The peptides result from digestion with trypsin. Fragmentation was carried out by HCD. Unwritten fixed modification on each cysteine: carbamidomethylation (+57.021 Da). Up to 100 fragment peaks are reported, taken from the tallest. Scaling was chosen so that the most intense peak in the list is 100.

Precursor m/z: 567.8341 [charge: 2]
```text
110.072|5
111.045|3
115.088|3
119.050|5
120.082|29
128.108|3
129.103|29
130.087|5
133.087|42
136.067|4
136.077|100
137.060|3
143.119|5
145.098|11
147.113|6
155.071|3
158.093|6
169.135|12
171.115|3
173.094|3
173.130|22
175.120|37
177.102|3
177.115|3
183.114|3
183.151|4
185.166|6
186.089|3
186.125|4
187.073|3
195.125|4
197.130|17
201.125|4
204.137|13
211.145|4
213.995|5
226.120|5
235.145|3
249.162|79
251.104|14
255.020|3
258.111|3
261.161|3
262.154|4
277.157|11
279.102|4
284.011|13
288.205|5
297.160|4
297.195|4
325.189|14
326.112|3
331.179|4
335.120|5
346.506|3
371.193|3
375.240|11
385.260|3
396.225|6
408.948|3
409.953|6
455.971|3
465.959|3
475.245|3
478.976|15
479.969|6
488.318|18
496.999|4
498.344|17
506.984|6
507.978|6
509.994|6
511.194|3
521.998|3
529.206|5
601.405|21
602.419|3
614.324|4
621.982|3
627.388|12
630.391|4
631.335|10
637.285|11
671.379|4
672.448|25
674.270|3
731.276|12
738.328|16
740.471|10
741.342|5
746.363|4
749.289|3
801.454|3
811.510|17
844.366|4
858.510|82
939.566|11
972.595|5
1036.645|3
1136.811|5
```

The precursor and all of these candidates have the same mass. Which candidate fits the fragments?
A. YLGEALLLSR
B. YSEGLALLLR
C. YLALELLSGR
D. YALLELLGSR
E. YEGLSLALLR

(A)
Matched b and y ions stand at 8 for A, 3 for B, 3 for C, 2 for D and 3 for E.

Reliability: near certain, 99%
Fragment ions: 175.120 = y1 +R | 262.154 = y2 +S | 375.240 = y3 +L | 488.318 = y4 +L | 601.405 = y5 +L | 672.448 = y6 +A | 858.510 = y8 +GE | 277.157 = b2 +YL | 158.093 = y1-NH3 | 249.162 = a2 | 258.111 = internal GEA | 371.193 = internal LGEA | 136.077 = imm. Y